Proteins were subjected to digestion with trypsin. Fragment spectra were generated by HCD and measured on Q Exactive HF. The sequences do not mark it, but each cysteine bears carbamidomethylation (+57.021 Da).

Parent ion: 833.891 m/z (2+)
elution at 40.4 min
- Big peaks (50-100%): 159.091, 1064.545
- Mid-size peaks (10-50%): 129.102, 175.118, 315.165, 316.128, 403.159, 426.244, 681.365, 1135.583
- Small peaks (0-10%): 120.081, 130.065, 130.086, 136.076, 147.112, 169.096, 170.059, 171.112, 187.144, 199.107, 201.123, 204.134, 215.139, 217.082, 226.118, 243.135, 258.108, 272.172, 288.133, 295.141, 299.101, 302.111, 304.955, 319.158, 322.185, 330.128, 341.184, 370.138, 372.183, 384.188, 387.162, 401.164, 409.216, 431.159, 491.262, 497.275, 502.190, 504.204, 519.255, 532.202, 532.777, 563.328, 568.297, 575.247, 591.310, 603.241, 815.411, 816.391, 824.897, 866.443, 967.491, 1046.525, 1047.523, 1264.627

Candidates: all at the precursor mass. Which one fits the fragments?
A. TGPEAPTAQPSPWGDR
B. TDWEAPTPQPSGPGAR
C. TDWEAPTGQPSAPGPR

C fits best. b and y ions with a match: 1 for A, 12 for B and 15 for C.

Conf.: secure, 99%
Peak identities: immonium W (159.09); internal-AP (169.10); internal-PT-CO (171.11); y1 (175.12); internal-PT (199.11); b2 (217.08); internal-QP (226.12); y2 (272.17); internal-WE-CO (288.13); internal-DW (302.11); internal-WE (316.13); internal-PTGQ (384.19); b3 (403.16); y4-NH3 (409.22); y4 (426.24); internal-DWEA (502.19); a4 (504.20); b4 (532.20); y11++ (532.78); y12++ (568.30); a5 (575.25); b5 (603.24); y7 (681.37); y9 (866.44); y10 (967.49); y11-H2O (1046.53); y11-NH3 (1047.52); y11 (1064.55); y12 (1135.58); y13 (1264.63)